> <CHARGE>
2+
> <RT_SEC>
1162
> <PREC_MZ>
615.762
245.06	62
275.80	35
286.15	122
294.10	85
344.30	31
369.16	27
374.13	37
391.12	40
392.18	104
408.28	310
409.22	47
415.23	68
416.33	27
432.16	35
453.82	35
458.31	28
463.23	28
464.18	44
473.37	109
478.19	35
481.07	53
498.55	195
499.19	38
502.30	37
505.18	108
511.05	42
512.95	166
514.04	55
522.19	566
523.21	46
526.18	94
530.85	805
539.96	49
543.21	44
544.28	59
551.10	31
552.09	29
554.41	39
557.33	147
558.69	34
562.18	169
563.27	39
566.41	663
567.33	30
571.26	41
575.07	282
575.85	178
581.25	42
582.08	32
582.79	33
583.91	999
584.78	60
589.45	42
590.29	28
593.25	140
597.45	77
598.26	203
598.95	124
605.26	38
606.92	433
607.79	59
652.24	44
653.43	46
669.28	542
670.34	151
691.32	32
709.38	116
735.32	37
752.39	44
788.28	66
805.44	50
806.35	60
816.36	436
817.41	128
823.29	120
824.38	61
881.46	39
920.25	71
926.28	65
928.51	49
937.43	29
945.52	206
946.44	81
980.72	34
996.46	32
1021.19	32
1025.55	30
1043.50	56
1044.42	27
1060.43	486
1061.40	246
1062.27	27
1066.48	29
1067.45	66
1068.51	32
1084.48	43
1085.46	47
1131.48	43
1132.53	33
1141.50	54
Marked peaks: 294.10 y2, 408.28 y3, 522.19 y4, 669.28 y5, 816.36 y6, 945.52 y7, 473.37 y7++, 1060.43 y8, 530.85 y8++, 1131.48 y9, 566.41 y9++, 286.15 b3, 415.23 b4, 562.18 b5, 709.38 b6, 823.29 b7, 937.43 b8, 1084.48 b9, 505.18 y4-NH3, 652.24 y5-NH3, 557.33 y9-H2O++, 544.28 b5-H2O, 691.32 b6-H2O, 806.35 b7-NH3, 1066.48 b9-H2O, 1067.45 b9-NH3, 606.92 parent-H2O++, 409.22 y3 iso1, 416.33 b4 iso1, 523.21 y4 iso1, 563.27 b5 iso1, 670.34 y5 iso1, 817.41 y6 iso1, 824.38 b7 iso1, 946.44 y7 iso1, 1061.40 y8 iso1, 1068.51 b9-NH3 iso1, 1132.53 y9 iso1
Putative IDs:
  VADEM[Oxidation]FNNM[Oxidation]K	99%
Modifications: oxidation on M5 and oxidation on M9
Molecular formula: C50H79N13O19S2
Calculated mass: 1229.5057 Da
Matched intensity: 59%
Bonds covered: 9 of 9
Source protein: DNA-directed RNA polymerase subunit beta' (rpoC, A0A7W8E2M8)
Neutral mass: 1229.509 Da

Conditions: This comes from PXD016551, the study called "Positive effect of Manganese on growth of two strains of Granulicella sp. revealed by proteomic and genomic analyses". Taxonomy: Granulicella sp. Cells bead-beaten in TE buffer, cytosolic proteins separated by SDS-PAGE, lanes cut into 10 slices, in-gel trypsin digestion; EASY-nLC II 76 min gradient, LTQ Orbitrap Velos, data-dependent top-20 CID, positive mode. The sample: strain: WH15; genome: CP042596; material: cells (cytosolic protein extract); time: day 4 of growth; medium: PSYL5 medium. Enzymatic digestion was performed using trypsin. The instrument in this experiment was LTQ Orbitrap Velos; ions were fragmented by CID. Fragments were measured at unit resolution, so match them within 0.5 m/z.